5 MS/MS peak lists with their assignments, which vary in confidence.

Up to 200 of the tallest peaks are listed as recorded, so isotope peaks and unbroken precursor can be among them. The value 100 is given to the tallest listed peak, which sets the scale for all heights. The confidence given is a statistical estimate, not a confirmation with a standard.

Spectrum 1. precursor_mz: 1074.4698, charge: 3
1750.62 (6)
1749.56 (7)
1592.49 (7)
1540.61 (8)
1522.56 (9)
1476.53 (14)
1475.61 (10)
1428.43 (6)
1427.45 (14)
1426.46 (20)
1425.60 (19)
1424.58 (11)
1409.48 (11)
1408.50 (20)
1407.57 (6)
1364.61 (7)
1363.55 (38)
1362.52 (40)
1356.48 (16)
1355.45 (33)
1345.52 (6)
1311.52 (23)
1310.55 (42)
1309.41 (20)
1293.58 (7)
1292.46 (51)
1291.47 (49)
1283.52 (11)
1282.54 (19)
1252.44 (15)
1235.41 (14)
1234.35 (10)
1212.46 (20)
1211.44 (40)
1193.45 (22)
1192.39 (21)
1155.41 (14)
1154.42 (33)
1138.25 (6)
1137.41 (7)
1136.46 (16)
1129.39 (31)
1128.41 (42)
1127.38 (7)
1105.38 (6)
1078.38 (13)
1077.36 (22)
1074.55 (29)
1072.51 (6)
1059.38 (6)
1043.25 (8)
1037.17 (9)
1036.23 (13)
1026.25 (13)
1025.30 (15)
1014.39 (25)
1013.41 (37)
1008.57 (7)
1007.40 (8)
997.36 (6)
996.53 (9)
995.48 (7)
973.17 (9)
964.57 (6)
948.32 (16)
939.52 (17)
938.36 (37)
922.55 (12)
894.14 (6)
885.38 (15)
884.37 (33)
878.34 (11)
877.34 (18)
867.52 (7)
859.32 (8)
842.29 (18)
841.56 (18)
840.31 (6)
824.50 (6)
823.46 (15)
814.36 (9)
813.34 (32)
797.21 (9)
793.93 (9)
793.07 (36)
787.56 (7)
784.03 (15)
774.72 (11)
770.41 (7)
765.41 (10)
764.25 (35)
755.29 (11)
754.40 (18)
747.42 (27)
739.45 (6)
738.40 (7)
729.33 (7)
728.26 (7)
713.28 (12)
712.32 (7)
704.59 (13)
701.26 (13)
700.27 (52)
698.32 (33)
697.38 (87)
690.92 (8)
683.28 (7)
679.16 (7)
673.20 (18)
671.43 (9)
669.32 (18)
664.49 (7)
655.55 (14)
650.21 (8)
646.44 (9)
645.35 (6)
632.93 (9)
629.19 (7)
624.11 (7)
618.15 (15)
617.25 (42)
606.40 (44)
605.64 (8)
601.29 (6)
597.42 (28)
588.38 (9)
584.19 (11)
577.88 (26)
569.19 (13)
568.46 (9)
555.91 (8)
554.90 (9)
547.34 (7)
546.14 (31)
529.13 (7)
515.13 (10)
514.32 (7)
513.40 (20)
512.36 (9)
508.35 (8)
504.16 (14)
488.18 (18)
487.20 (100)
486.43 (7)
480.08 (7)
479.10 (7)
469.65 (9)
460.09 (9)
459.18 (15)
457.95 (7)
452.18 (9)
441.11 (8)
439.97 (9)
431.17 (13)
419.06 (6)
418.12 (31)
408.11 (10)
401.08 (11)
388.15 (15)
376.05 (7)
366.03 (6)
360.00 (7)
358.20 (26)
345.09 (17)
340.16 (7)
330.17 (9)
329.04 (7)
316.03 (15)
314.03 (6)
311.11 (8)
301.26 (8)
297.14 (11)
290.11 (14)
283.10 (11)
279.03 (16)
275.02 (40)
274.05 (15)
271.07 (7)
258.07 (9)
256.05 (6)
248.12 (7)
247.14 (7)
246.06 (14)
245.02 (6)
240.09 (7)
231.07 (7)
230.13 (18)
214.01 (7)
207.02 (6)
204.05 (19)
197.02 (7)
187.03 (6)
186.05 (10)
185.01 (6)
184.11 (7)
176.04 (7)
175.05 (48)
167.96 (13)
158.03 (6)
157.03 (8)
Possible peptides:
  [+229.1629]-QEPLGSDS[+79.9663]EGVNC[+57.0215]LAYDEAIM[+15.9949]AQQDR (moderate)
  [+229.1629]-QEPLGS[+79.9663]DSEGVNC[+57.0215]LAYDEAIM[+15.9949]AQQDR (very low)
These differ only in where the modification sits.
Matched peaks for the first candidate:
175.05 → y1
290.11 → y2
418.12 → y3
546.14 → y4
617.25 → y5
764.25 → y6
877.34 → y7
948.32 → y8
1077.36 → y9
1192.39 → y10
1355.45 → y11
1426.46 → y12
770.41 → y13++
358.20 → b1
487.20 → b2
584.19 → b3
697.38 → b4
754.40 → b5
1252.44 → b9
1309.41 → b10
1522.56 → b12
157.03 → y1-H2O
401.08 → y3-NH3
529.13 → y4-NH3
859.32 → y7-H2O
1059.38 → y9-H2O
938.36 → b7-H2O
1105.38 → b8-H2O
1154.42 → b9-H3PO4
1235.41 → b9-NH3
1211.44 → b10-H3PO4
1291.47 → b10-H2O
1292.46 → b10-NH3
1310.55 → b11-H3PO4
1424.58 → b12-H3PO4
793.07 → b13-H3PO4++
1128.41 → b18-H2O++
330.17 → a1
459.18 → a2
1234.35 → y21++ or b9-H2O
1408.50 → b11 or y12-H2O
419.06 → y3 iso1
488.18 → b2 iso1
547.34 → y4 iso1
618.15 → y5 iso1
698.32 → b4 iso1
755.29 → b5 iso1
765.41 → y6 iso1
878.34 → y7 iso1
939.52 → b7-H2O iso1
1078.38 → y9 iso1
1155.41 → b9-H3PO4 iso1
1212.46 → b10-H3PO4 iso1
1293.58 → b10-NH3 iso1
1311.52 → b11-H3PO4 iso1
1356.48 → y11 iso1
1427.45 → y12 iso1

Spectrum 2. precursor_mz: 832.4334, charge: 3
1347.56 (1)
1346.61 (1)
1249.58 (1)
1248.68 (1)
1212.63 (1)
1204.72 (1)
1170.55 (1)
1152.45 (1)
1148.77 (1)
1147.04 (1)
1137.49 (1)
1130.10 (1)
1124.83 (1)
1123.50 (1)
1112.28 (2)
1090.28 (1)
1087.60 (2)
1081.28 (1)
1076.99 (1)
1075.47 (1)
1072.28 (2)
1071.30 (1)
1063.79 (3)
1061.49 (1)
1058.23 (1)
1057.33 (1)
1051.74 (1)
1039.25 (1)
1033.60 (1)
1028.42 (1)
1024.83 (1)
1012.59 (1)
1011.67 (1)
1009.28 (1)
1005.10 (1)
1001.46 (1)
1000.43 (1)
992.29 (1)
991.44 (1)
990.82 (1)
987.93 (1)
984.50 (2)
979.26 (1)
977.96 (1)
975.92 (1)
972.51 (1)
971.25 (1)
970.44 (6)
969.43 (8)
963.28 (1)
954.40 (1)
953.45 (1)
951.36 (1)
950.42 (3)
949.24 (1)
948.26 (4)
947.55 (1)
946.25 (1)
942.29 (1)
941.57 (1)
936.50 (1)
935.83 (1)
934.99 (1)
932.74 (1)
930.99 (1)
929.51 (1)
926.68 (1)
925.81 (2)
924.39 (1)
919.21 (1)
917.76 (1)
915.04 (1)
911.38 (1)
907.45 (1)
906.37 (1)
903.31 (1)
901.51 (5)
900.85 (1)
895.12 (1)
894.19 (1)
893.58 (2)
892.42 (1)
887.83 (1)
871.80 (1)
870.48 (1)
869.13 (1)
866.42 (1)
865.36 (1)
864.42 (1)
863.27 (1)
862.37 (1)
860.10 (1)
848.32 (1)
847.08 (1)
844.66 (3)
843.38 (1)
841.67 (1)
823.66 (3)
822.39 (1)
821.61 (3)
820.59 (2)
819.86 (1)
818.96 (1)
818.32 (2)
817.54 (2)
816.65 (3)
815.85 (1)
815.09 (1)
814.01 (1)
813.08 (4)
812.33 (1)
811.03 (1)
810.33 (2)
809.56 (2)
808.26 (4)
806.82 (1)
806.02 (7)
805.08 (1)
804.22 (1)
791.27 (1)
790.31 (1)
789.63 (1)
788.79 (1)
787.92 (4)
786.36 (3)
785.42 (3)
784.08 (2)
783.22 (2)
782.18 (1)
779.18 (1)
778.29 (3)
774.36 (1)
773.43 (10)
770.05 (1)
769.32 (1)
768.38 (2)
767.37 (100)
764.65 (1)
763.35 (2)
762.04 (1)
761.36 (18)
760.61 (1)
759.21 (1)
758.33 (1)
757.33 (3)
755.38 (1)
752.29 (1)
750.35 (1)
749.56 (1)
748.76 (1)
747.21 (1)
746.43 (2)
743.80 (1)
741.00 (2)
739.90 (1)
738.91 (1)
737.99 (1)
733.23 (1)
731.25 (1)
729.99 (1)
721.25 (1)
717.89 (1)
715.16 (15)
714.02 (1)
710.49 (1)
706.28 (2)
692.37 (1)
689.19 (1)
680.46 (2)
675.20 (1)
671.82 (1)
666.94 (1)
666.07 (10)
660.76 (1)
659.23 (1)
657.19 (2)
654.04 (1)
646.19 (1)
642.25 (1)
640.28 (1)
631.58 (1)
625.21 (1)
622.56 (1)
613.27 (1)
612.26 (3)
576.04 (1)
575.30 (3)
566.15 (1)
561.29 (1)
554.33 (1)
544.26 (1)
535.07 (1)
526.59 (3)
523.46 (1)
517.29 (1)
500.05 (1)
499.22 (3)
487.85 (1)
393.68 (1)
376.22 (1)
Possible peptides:
  [+229.1629]-ISS[+79.9663]LPVSRPIS[+79.9663]PSPSAILER (moderate)
  [+229.1629]-IS[+79.9663]SLPVSRPIS[+79.9663]PSPSAILER (very low)
These differ only in where the modification sits.
Matched peaks for the first candidate:
785.42 → y7
969.43 → y9
948.26 → b15++
767.37 → y7-H2O
746.43 → y14-H3PO4++
844.66 → y16-H3PO4++
499.22 → b3-H3PO4
612.26 → b4-H3PO4
526.59 → b8-H3PO4++
715.16 → b11-H3PO4++
763.35 → b12-H3PO4++
1112.28 → b19-H3PO4++
500.05 → b3-H3PO4 iso1
613.27 → b4-H3PO4 iso1
970.44 → y9 iso1

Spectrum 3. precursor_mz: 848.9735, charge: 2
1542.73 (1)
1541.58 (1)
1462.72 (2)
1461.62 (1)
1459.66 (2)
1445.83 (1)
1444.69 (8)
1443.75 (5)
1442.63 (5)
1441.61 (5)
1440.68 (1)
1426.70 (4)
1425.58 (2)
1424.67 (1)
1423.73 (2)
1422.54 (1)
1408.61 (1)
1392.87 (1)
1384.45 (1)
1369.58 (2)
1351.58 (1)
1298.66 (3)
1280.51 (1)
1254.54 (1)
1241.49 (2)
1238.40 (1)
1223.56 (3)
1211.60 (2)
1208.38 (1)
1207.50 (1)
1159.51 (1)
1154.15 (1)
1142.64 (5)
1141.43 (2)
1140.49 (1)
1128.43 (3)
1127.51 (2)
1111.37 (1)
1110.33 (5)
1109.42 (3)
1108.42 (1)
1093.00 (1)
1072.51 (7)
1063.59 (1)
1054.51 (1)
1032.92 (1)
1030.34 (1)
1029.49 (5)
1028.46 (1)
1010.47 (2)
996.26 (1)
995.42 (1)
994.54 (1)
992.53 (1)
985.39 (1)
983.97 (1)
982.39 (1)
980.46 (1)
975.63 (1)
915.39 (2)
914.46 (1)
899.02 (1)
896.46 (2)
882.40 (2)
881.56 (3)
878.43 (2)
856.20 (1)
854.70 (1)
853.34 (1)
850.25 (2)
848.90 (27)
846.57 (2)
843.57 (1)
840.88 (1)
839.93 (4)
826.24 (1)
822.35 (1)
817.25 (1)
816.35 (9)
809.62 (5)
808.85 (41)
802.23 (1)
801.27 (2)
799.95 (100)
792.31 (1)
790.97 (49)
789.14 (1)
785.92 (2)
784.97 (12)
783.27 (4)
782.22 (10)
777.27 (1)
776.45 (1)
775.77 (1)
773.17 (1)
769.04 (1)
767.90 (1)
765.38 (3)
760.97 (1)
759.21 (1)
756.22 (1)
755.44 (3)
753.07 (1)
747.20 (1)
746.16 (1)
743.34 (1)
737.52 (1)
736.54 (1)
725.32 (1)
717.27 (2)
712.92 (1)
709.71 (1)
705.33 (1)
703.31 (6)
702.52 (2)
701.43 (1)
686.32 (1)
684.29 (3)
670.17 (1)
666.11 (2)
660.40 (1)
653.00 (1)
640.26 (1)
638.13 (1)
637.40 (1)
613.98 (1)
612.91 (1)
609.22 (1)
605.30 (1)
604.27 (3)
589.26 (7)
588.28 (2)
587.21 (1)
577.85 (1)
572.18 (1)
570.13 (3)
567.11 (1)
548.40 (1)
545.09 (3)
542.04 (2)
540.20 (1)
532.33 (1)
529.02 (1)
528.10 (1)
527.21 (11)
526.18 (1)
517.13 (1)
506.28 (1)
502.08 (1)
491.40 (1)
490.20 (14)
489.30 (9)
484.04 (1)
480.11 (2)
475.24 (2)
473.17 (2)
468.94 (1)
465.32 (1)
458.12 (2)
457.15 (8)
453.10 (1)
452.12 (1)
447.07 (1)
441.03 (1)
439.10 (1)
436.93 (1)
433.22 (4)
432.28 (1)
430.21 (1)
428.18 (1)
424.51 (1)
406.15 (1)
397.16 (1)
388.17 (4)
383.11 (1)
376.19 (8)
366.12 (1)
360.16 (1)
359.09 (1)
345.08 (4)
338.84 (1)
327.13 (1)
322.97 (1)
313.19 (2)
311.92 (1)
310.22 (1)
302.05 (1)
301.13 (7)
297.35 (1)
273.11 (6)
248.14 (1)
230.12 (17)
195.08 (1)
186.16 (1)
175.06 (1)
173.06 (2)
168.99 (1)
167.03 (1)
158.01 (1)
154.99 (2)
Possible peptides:
  [+229.1629]-ASS[+79.9663]LNVLNVGGK[+229.1629] (very high)
Matched peaks:
376.19 → y1
433.22 → y2
490.20 → y3
589.26 → y4
703.31 → y5
816.35 → y6
915.39 → y7
1029.49 → y8
1142.64 → y9
301.13 → b1
388.17 → b2
782.22 → b5
1211.60 → y10-H3PO4
1298.66 → y11-H3PO4
457.15 → b3-H3PO4
570.13 → b4-H3PO4
684.29 → b5-H3PO4
896.46 → b7-H3PO4
1010.47 → b8-H3PO4
1109.42 → b9-H3PO4
1223.56 → b11-H3PO4
273.11 → a1
527.21 → a3
799.95 → p-H3PO4++
839.93 → p-H2O++
458.12 → b3-H3PO4 iso1
817.25 → y6 iso1
1030.34 → y8 iso1

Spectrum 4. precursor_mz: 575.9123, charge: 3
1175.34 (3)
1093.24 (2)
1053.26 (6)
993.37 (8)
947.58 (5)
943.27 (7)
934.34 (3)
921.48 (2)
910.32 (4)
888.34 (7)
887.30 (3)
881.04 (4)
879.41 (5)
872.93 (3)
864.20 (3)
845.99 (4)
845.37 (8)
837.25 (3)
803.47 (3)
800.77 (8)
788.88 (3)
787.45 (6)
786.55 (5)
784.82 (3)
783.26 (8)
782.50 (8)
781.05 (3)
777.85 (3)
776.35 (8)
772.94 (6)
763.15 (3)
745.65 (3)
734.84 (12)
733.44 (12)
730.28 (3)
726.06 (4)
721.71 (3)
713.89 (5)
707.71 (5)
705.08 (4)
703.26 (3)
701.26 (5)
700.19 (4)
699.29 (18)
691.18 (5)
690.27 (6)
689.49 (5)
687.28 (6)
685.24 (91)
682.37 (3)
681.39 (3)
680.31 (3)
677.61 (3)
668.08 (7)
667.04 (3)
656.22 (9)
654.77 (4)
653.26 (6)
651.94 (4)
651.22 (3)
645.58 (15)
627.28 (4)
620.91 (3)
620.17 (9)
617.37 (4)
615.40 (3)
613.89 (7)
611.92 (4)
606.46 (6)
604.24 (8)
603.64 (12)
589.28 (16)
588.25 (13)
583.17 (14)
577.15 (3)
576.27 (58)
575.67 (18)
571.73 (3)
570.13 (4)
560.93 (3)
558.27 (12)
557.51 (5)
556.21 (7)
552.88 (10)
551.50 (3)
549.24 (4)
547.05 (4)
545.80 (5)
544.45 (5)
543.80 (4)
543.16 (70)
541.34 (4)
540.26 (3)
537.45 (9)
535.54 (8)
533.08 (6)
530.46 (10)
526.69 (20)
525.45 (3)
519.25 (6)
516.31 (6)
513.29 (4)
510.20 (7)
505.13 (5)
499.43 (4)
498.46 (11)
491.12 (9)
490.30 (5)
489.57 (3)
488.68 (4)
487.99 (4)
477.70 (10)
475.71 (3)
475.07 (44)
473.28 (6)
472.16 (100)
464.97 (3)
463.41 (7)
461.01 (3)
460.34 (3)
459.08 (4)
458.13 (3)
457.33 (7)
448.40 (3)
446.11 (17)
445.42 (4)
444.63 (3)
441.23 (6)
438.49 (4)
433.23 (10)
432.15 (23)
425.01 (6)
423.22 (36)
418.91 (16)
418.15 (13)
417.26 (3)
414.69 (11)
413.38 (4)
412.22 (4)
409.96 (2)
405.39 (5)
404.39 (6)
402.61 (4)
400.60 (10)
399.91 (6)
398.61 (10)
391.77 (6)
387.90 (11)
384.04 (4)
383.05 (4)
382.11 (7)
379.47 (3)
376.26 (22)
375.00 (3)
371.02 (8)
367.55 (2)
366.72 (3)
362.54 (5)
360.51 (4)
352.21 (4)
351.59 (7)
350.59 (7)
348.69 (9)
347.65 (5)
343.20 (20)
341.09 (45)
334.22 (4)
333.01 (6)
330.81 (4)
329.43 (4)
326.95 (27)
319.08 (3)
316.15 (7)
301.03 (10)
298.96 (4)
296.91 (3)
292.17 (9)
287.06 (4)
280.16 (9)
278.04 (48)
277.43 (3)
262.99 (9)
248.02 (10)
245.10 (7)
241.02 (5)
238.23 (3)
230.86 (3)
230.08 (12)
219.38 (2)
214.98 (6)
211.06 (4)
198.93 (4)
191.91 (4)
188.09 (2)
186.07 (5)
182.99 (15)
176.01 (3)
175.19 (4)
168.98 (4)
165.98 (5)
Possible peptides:
  [+229.1629]-S[+79.9663]FHFDPLSS[+79.9663]GSR (low)
  [+229.1629]-S[+79.9663]FHFDPLSSGS[+79.9663]R (very low)
  [+229.1629]-S[+79.9663]FHFDPLS[+79.9663]SGSR (very low)
These differ only in where the modification sits.
Matched peaks for the first candidate:
175.19 → y1
783.26 → y7
681.39 → b3
341.09 → b3++
414.69 → b4++
475.07 → y5-H3PO4
588.25 → y6-H3PO4
292.17 → b3-H3PO4++
845.37 → b5-H3PO4
423.22 → b5-H3PO4++
472.16 → b5++ or b6-H3PO4++
543.16 → p-H3PO4+++

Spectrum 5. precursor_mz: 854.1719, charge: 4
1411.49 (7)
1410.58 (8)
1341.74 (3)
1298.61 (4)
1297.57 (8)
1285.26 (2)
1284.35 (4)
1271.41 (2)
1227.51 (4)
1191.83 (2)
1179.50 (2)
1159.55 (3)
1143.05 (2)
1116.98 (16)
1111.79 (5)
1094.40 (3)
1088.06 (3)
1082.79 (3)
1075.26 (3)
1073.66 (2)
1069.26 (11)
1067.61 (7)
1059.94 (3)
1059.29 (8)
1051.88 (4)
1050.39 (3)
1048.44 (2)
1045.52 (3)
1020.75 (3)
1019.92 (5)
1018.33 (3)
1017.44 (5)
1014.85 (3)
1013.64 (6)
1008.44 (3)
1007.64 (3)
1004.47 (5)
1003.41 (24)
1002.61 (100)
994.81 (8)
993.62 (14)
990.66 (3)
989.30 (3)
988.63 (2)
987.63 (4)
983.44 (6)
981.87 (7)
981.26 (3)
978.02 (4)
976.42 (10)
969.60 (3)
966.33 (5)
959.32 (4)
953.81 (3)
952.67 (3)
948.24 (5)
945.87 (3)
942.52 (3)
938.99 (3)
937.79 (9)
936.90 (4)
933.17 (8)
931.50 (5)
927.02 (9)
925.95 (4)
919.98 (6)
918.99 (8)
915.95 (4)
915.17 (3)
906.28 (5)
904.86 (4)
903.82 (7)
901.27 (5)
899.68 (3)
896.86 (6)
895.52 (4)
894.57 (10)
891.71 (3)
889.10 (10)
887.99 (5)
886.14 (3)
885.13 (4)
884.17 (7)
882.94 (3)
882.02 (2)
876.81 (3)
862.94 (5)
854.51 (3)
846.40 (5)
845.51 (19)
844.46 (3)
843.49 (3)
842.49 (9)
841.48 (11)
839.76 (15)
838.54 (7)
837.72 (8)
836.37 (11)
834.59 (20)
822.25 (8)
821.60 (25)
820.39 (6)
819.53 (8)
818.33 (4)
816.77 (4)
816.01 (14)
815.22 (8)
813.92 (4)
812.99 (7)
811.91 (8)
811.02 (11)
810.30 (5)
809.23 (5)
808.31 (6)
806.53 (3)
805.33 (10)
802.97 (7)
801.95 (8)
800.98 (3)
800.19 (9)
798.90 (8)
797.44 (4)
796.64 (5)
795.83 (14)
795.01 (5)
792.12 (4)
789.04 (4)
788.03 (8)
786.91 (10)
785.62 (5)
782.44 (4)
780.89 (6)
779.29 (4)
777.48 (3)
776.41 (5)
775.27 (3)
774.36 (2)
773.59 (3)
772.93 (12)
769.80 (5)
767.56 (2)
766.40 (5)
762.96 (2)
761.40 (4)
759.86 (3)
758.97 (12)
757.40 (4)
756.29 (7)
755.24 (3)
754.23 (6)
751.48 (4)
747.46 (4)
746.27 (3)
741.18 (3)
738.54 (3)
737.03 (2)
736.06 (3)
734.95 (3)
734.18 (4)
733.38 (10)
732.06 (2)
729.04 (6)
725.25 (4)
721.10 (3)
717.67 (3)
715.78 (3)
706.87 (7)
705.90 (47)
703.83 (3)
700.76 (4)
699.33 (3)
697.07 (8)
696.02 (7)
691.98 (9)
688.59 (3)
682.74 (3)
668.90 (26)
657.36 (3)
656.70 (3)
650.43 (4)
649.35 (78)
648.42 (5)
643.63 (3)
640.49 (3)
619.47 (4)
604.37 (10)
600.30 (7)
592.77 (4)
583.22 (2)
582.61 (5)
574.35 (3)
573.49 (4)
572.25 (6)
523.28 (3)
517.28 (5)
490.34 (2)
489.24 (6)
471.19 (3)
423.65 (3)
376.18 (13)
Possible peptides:
  [+229.1629]-HVM[+15.9949]SDSS[+79.9663]LDLPTVSGQHPPAADIEDLK[+229.1629] (low)
  [+229.1629]-HVM[+15.9949]SDS[+79.9663]SLDLPTVSGQHPPAADIEDLK[+229.1629] (very low)
  [+229.1629]-HVM[+15.9949]S[+79.9663]DSSLDLPTVSGQHPPAADIEDLK[+229.1629] (very low)
These differ only in where the modification sits.
Matched peaks for the first candidate:
376.18 → y1
604.37 → y3
733.38 → y4
1002.61 → y17++
668.90 → y17+++
1116.98 → y19++
1069.26 → b7
1410.58 → b10
937.79 → b24+++
993.62 → y17-H2O++
649.35 → b9++ or y10++
805.33 → b13-H3PO4++ or b12++
894.57 → b23+++ or y15-H2O++
1059.29 → y18++ or b17++
1411.49 → b10 iso1

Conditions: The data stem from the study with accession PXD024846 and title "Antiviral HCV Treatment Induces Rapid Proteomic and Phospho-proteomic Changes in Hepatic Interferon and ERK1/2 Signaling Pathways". The analysed material came from Homo sapiens. The study asks how the liver proteome and phosphoproteome change when chronic hepatitis C is treated with direct-acting antivirals. Paired liver biopsies from 8 patients, taken before and immediately after treatment, were TMT-labelled and analysed for global proteins and phosphopeptides. Analysis was carried out on Orbitrap Fusion. Expect fragment mass errors of up to 0.5 m/z.